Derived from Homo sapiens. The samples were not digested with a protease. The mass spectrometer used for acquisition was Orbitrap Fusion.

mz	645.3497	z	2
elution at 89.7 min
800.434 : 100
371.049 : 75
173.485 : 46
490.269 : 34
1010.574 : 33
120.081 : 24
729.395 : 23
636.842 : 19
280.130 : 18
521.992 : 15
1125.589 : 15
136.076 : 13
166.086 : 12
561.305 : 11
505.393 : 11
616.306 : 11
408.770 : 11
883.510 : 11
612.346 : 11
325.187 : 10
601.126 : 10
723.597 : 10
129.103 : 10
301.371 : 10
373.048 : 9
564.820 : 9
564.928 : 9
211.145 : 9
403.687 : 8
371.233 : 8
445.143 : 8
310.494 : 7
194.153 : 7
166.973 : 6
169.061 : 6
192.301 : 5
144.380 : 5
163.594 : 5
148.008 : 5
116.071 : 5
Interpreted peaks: 166.086 = y1 | 280.130 = y2 | 490.269 = y4 | 561.305 = y5 | 616.306 = b5 | 729.395 = b6 | 800.434 = b7 | 1010.574 = b9 | 211.145 = b2-17 | 636.842 = p-17(2+) | 325.187 = internal-PLN | 120.081 = imm. F
Best hit: KVWSDIAPLNF
Estimated confidence: high
Elemental formula: C62H92N14O16
Theoretical neutral mass: 1288.6816 Da
Intensity explained: 46%
Cleavages seen: 5 of 10
Protein: Matrix metalloproteinase-17 (MMP17, Q9ULZ9)
Position in protein: 165-175
Species: Homo sapiens
Measured neutral mass: 1288.685 Da
Order not fixed by the main ion series: K1-D5, P8-L9